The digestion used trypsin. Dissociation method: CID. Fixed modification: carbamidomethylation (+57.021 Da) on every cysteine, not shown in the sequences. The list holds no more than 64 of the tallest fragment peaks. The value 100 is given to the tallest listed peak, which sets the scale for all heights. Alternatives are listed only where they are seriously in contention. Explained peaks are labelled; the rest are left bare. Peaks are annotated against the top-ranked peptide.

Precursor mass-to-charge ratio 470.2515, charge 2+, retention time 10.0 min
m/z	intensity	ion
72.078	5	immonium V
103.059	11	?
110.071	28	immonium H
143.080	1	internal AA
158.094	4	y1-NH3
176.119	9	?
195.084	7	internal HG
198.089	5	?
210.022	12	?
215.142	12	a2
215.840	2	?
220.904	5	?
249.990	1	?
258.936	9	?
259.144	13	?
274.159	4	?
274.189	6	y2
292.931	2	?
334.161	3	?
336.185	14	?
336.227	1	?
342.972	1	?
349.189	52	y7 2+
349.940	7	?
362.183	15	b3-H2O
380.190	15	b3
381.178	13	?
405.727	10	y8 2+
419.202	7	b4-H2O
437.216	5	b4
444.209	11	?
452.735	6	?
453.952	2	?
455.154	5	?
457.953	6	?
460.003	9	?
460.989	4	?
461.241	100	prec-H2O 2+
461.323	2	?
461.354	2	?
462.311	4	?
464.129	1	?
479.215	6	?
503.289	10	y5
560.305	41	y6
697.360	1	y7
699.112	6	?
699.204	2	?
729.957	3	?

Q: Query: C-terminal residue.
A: R, arginine.

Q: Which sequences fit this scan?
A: ELHGSAAVR [very likely]

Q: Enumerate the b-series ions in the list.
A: b3 and b4.